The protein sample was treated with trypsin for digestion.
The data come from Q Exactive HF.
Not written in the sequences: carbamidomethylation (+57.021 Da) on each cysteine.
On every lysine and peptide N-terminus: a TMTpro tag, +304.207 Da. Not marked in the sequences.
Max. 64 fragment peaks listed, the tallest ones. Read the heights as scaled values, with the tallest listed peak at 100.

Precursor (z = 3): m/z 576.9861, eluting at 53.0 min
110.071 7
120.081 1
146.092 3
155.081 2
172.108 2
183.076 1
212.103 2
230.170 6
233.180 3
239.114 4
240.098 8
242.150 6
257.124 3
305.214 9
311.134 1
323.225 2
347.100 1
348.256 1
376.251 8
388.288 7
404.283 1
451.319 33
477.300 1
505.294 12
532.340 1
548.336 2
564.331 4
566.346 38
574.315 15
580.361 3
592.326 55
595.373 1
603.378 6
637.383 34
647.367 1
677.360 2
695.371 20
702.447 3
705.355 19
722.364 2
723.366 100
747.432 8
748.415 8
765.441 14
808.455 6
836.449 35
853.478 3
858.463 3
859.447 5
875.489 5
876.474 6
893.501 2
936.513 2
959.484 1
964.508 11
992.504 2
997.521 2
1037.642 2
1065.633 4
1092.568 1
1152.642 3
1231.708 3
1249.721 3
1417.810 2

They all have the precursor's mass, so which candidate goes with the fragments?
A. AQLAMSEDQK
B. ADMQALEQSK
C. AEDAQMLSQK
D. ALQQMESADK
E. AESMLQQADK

Candidate E. How many b and y ions does each candidate match? 3 for A, 3 for B, 4 for C, 6 for D and 12 for E.

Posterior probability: 0.99
Interpreted peaks: 451.319 y(1); 566.346 y(2); 637.383 y(3); 765.441 y(4); 893.501 y(5); 376.251 b(1); 505.294 b(2); 592.326 b(3); 723.366 b(4); 836.449 b(5); 964.508 b(6); 1092.568 b(7); 548.336 y(2)-H2O; 747.432 y(4)-H2O; 748.415 y(4)-NH3; 875.489 y(5)-H2O; 876.474 y(5)-NH3; 574.315 b(3)-H2O; 705.355 b(4)-H2O; 348.256 a(1); 477.300 a(2); 564.331 a(3); 695.371 a(4); 808.455 a(5); 936.513 a(6); 242.150 internal LQ; 257.124 internal QQ; 305.214 cleaved tag